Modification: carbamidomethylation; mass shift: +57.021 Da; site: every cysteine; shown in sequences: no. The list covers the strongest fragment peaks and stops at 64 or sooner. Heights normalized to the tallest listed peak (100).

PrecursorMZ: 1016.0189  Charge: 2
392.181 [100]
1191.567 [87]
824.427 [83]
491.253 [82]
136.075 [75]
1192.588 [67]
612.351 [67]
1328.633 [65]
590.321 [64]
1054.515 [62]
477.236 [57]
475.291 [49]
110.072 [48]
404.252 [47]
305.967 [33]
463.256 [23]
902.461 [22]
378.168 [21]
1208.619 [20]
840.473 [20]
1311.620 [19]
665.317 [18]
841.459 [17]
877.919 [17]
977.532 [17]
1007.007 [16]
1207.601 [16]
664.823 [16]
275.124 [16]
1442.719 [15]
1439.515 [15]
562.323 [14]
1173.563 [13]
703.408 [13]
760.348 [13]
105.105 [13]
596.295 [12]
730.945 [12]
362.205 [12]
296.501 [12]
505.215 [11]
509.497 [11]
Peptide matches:
1) IDYVVIHHTEPDHAGSLK (0.99)
Theoretical neutral mass: 2030.0221 Da
Explained intensity: 79%
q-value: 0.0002
Organism: Clostridioides difficile
Order taken from the database: I1-Y3, P11-D12, G15-K18
Marked peaks:
392.181 [100] <b_3>
1191.567 [87] <y_11>
824.427 [83] <y_8>
491.253 [82] <b_4>
136.075 [75] <imm Y>
1192.588 [67] <?>
612.351 [67] <y_6>
1328.633 [65] <y_12>
590.321 [64] <b_5>
1054.515 [62] <y_10>
477.236 [57] <y_9++>
475.291 [49] <y_5>
110.072 [48] <imm H>
404.252 [47] <y_4>
305.967 [33] <?>
463.256 [23] <a_4>
902.461 [22] <?>
378.168 [21] <int. DYV>
1208.619 [20] <?>
840.473 [20] <b_7>
1311.620 [19] <y_12-NH3>
665.317 [18] <?>
841.459 [17] <?>
877.919 [17] <?>
977.532 [17] <b_8>
1007.007 [16] <parent-H2O++>
1207.601 [16] <b_10>
664.823 [16] <y_12++>
275.124 [16] <int. HH>
1442.719 [15] <?>
1439.515 [15] <?>
562.323 [14] <a_5>
1173.563 [13] <y_11-H2O>
703.408 [13] <b_6>
760.348 [13] <?>
105.105 [13] <?>
596.295 [12] <y_11++>
730.945 [12] <?>
362.205 [12] <?>
296.501 [12] <?>
505.215 [11] <int. HHTE>
509.497 [11] <?>

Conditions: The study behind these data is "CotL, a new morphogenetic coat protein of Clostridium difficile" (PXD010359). Organism(s): Clostridioides difficile 630. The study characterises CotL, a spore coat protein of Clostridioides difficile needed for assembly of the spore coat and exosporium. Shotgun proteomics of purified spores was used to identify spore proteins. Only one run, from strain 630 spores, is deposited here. The protein sample was treated with trypsin for digestion. Fragmentation: HCD; instrument: Q Exactive HF.